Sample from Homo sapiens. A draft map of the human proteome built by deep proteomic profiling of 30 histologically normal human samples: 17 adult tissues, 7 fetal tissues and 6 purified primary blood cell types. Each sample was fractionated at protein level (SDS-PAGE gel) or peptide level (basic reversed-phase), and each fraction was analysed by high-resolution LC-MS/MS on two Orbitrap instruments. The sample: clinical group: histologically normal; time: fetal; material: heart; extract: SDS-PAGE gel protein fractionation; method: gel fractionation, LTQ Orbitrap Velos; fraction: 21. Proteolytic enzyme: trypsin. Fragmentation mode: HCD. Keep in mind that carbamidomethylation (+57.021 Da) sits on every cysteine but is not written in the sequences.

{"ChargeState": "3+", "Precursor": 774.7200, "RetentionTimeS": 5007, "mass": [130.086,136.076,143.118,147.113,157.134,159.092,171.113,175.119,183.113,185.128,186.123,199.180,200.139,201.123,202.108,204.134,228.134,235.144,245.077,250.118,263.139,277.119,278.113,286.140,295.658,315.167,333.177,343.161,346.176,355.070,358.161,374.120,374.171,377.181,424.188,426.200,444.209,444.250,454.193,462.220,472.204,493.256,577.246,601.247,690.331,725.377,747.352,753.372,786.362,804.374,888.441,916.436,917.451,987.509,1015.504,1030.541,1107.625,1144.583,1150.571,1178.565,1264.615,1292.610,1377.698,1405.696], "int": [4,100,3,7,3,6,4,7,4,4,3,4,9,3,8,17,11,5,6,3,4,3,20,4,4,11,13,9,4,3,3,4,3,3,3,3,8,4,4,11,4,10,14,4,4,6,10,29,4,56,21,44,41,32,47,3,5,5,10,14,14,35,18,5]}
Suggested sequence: (+42.01)-RFFPYYVYNIIGGLDEEGK - high, 99%
Formula: C111H156N24O31
Monoisotopic mass: 2321.1368 Da
Precursor mass error: +0.6 ppm
Explained intensity: 90%
Bond coverage: 16 of 18
Source protein: Proteasome subunit beta type-1 (PSMB1, P20618)
Residues: 128-146
Species: Homo sapiens
Annotated peaks: y1-NH3 (130.086), Imm-Y (136.076), internal IG-CO (143.118), y1 (147.113), internal IG (171.113), y2-H2O (186.123), internal NI-CO (200.139), y2 (204.134), internal NI (228.134), internal YV-CO (235.144), internal DE (245.077), internal YN-CO (250.118), internal YV (263.139), internal YN (278.113), internal GLD (286.140), b4++ (295.658), y3-H2O (315.167), y3 (333.177), internal GGLD (343.161), internal LDE (358.161), internal DEE (374.120), internal VYN (377.181), internal PYY (424.188), internal YYV (426.200), y4-H2O (444.209), y4 (462.220), b3 (493.256), y5 (577.246), y6 (690.331), a5 (725.377), y7 (747.352), b5 (753.372), y8-H2O (786.362), y8 (804.374), a6 (888.441), b6 (916.436), y9 (917.451), a7 (987.509), b7 (1015.504), y10 (1030.541), y11 (1144.583), a8 (1150.571), b8 (1178.565), a9 (1264.615), b9 (1292.610), a10 (1377.698), b10 (1405.696)